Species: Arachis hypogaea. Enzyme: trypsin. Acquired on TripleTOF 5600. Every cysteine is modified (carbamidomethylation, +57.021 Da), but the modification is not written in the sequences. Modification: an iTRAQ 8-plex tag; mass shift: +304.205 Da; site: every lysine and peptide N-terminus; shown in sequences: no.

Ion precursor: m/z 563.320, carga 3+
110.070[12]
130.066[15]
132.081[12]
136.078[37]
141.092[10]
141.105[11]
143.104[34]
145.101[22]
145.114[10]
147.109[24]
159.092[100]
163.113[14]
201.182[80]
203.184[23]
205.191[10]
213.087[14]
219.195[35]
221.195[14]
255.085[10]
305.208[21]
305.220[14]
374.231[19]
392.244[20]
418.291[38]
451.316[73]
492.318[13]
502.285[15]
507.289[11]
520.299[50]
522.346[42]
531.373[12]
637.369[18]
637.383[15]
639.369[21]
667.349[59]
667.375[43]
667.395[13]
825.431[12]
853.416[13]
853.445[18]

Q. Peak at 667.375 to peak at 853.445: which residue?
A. Subtraction gives 186.070, which matches the residue mass of tryptophan (W) (186.079).

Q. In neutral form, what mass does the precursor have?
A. From (m/z − 1.00728) × 3 we get 1686.938 Da.

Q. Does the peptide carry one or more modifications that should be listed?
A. No, there is none to report.

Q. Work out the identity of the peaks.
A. 159.092 imm. W; 392.244 b1; 451.316 y1; 492.318 a2; 502.285 b2-18; 520.299 b2; 522.346 y2; 637.383 y3; 639.369 a3; 667.375 b3; 853.445 b4

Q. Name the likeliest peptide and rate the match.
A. SQFWVVDAK [confident]

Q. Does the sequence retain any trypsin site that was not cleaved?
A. Missed cleavages: none.

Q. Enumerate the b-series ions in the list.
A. b1, b2, b3 and b4.

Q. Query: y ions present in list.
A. y1, y2 and y3.